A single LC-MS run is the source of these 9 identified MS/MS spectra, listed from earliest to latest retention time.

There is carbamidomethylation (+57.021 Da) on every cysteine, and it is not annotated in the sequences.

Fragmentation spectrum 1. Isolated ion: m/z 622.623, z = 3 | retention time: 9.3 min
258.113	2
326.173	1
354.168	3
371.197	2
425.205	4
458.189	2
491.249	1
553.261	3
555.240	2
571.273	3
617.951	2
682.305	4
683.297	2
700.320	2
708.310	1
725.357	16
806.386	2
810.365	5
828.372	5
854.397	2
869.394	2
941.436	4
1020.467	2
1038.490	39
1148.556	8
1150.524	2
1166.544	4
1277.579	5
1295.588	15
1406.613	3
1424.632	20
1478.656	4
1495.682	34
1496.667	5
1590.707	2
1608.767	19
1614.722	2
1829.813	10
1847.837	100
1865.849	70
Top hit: QEIAEEQPSEPHQESK
Assignment confidence: 0.99
Explained intensity: 69%
Matched peaks:
m/z 258.113: b2
m/z 354.168: b3-17
m/z 371.197: b3
m/z 425.205: b4-17
m/z 458.189: internal AEEQ
m/z 491.249: y4
m/z 553.261: b5-18
m/z 571.273: b5
m/z 682.305: b6-18
m/z 683.297: b6-17
m/z 700.320: b6
m/z 725.357: y6
m/z 810.365: b7-18
m/z 828.372: b7
m/z 854.397: y7
m/z 869.394: y15(2+)
m/z 941.436: y8
m/z 1020.467: y9-18
m/z 1038.490: y9
m/z 1148.556: y10-18
m/z 1166.544: y10
m/z 1277.579: y11-18
m/z 1295.588: y11
m/z 1406.613: y12-18
m/z 1424.632: y12
m/z 1478.656: y13-17
m/z 1495.682: y13
m/z 1608.767: y14
m/z 1614.722: b14-18
m/z 1865.849: p

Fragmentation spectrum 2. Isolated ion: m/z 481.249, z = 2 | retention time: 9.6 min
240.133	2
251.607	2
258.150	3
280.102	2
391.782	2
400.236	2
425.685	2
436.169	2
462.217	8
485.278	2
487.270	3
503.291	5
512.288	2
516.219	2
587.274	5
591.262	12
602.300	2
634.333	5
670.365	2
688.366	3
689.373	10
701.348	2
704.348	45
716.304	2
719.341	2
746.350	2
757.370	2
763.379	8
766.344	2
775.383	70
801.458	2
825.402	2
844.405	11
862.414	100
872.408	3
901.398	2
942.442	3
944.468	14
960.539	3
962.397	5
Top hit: VSAIEDAEK
Assignment confidence: 0.99
Explained intensity: 70%
Matched peaks:
m/z 240.133: b3-18
m/z 462.217: y4
m/z 591.262: y5
m/z 704.348: y6
m/z 757.370: y7-18
m/z 775.383: y7
m/z 844.405: y8-18
m/z 862.414: y8

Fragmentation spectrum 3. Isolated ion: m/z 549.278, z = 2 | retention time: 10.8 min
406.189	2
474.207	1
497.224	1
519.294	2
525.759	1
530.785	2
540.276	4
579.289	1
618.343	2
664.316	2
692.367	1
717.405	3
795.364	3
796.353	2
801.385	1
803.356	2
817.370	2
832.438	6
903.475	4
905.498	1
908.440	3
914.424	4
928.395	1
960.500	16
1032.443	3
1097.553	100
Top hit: HGADVVLACR
Assignment confidence: 0.99
Explained intensity: 82%
Matched peaks:
m/z 406.189: y3
m/z 540.276: p-18(2+)
m/z 579.289: b6
m/z 618.343: y5
m/z 692.367: b7
m/z 717.405: y6
m/z 832.438: y7
m/z 903.475: y8
m/z 960.500: y9
m/z 1097.553: p

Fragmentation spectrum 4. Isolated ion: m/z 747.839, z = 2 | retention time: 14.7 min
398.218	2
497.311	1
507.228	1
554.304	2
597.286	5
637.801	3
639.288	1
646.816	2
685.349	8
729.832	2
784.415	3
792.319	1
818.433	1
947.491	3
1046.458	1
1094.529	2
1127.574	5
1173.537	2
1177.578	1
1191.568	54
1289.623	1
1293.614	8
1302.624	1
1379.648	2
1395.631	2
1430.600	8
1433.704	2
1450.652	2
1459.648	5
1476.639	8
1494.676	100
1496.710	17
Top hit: DSTPM[+15.9949]YVMGVNHK
Assignment confidence: 0.99
Explained intensity: 73%
Matched peaks:
m/z 398.218: y3
m/z 507.228: internal PM[+15.9949]YV
m/z 554.304: y5
m/z 637.801: y11-18(2+)
m/z 646.816: y11(2+)
m/z 685.349: y6
m/z 784.415: y7
m/z 792.319: b7-18
m/z 947.491: y8
m/z 1094.529: y9
m/z 1127.574: y10-64
m/z 1191.568: y10
m/z 1379.648: y12
m/z 1494.676: p

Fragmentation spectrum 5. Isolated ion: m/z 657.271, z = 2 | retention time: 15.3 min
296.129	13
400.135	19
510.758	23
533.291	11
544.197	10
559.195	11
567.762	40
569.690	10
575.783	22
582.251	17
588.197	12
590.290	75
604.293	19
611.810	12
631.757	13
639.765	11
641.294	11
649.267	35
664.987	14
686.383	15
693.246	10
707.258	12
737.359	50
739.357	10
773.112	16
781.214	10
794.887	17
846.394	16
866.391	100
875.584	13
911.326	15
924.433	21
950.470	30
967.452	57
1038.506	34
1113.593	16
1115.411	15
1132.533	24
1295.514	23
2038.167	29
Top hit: DCATEFGADATR
Assignment confidence: 0.90
Explained intensity: 31%
Matched peaks:
m/z 590.290: y6
m/z 737.359: y7
m/z 866.391: y8
m/z 967.452: y9

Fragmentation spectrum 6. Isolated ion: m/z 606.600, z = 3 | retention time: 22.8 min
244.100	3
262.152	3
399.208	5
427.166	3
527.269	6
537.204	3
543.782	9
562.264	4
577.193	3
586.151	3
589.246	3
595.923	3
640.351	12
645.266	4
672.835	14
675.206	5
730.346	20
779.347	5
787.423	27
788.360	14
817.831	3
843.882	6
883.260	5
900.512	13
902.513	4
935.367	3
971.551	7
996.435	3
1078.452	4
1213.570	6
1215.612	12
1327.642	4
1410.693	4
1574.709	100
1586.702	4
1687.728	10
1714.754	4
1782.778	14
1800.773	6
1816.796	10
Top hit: DQDDEEDAIFIQHSR
Assignment confidence: 0.99
Explained intensity: 64%
Matched peaks:
m/z 262.152: y2
m/z 399.208: y3
m/z 527.269: y4
m/z 543.782: y9(2+)
m/z 640.351: y5
m/z 672.835: y11(2+)
m/z 730.346: y12(2+)
m/z 779.347: y13-17(2+)
m/z 787.423: y6
m/z 900.512: y7
m/z 971.551: y8
m/z 1215.612: y10
m/z 1327.642: y11-17
m/z 1574.709: y13

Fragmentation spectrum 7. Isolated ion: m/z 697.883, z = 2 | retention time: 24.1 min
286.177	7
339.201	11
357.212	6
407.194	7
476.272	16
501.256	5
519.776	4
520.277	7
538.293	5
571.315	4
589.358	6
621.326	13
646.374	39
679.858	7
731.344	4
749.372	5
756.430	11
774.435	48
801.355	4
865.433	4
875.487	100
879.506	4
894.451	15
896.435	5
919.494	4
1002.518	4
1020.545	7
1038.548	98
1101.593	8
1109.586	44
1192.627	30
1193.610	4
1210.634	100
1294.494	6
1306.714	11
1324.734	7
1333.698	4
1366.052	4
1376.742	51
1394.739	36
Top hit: AITAYTQGLTVEK
Assignment confidence: 0.99
Explained intensity: 76%
Matched peaks:
m/z 286.177: b3
m/z 339.201: b4-18
m/z 357.212: b4
m/z 476.272: y4
m/z 519.776: y9(2+)
m/z 520.277: b5
m/z 589.358: y5
m/z 621.326: b6
m/z 646.374: y6
m/z 749.372: b7
m/z 756.430: y7-18
m/z 774.435: y7
m/z 875.487: y8
m/z 919.494: b9
m/z 1002.518: b10-18
m/z 1020.545: b10
m/z 1038.548: y9
m/z 1101.593: b11-18
m/z 1109.586: y10
m/z 1192.627: y11-18
m/z 1193.610: y11-17
m/z 1210.634: y11

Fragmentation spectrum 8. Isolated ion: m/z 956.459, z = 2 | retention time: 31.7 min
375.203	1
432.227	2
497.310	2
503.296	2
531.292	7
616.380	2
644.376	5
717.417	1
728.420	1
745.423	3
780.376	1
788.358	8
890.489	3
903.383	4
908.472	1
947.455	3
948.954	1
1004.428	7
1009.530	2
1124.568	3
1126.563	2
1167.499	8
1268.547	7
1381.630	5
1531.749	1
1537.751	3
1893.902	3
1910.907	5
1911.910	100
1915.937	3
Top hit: FGAVGVLTYTDPADDGSAR
Assignment confidence: 0.90
Explained intensity: 88%
Matched peaks:
m/z 375.203: b4
m/z 432.227: b5
m/z 503.296: a6
m/z 531.292: b6
m/z 616.380: a7
m/z 644.376: b7
m/z 745.423: b8
m/z 788.358: y8
m/z 890.489: b9-18
m/z 903.383: y9
m/z 908.472: b9
m/z 947.455: p-18(2+)
m/z 1004.428: y10
m/z 1009.530: b10
m/z 1124.568: b11
m/z 1167.499: y11
m/z 1268.547: y12
m/z 1381.630: y13
m/z 1911.910: p

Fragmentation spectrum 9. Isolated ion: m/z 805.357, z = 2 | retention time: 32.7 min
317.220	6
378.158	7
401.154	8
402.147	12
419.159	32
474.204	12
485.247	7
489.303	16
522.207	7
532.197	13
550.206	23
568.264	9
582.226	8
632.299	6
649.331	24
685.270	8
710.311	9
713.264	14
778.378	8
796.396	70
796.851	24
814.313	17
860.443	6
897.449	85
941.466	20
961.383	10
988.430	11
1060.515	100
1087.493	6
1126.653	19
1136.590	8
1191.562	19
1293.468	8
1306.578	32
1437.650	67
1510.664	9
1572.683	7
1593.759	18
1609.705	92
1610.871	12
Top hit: TAMDMYTFCTALGK
Assignment confidence: 0.99
Explained intensity: 72%
Matched peaks:
m/z 317.220: y3
m/z 401.154: b4-18
m/z 419.159: b4
m/z 489.303: y5
m/z 522.207: a5
m/z 532.197: b5-18
m/z 550.206: b5
m/z 632.299: y6-17
m/z 649.331: y6
m/z 685.270: a6
m/z 710.311: y12-18(2+)
m/z 713.264: b6
m/z 778.378: y7-18
m/z 796.396: y7
m/z 796.851: p-17(2+)
m/z 814.313: b7
m/z 897.449: y8
m/z 961.383: b8
m/z 1060.515: y9
m/z 1191.562: y10
m/z 1306.578: y11
m/z 1609.705: p

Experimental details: Derived from Phytophthora nicotianae. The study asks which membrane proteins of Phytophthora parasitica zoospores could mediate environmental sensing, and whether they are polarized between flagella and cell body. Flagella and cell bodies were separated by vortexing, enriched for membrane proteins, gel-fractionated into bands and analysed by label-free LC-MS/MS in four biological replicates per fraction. The sample: material: zoospore cell body membrane fraction; time: zoospore stage; medium: V8 liquid medium, then 2% water agar for 7 days, zoospores released in water; extract: membrane-enriched (Mem-PER), SDS-PAGE gel band in-gel tryptic digest. Proteolysis was carried out with trypsin. The experiment used timsTOF Pro as its mass spectrometer.